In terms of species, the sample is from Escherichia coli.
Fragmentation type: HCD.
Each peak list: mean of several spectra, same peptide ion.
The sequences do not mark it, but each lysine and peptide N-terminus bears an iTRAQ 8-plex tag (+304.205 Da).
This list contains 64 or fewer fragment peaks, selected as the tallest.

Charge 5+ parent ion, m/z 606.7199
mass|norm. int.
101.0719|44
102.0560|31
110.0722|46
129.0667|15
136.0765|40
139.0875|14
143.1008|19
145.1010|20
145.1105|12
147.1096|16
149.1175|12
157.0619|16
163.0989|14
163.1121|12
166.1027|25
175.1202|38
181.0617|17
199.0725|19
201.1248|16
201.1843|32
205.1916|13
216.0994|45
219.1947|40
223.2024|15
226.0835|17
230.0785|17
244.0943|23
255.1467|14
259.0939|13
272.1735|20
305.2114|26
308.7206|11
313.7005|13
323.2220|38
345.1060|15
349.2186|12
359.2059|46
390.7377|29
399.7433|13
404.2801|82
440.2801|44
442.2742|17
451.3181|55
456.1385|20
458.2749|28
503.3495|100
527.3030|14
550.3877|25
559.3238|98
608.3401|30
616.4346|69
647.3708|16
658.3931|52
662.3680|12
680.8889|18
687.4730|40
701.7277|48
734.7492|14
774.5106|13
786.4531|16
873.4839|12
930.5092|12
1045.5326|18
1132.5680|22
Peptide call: QGN(deam)THFSPGQRVVLASN(deam)GSQVTVSPR (prob. 0.90)
Molecular formula: C122[13C]7H209N40[15N]O43
Bond coverage: 11 of 25
Residues the ladder does not order: Q1-A15
Assigned peaks:
Q immonium 101.0719
H immonium 110.0722
y1 175.1202
y2-17 255.1467
y2 272.1735
whole tag 305.2114
y3 359.2059
y4 458.2749
y5 559.3238
y6 658.3931
y7 786.4531
y8 873.4839
y9 930.5092
y10 1045.5326
y11 1132.5680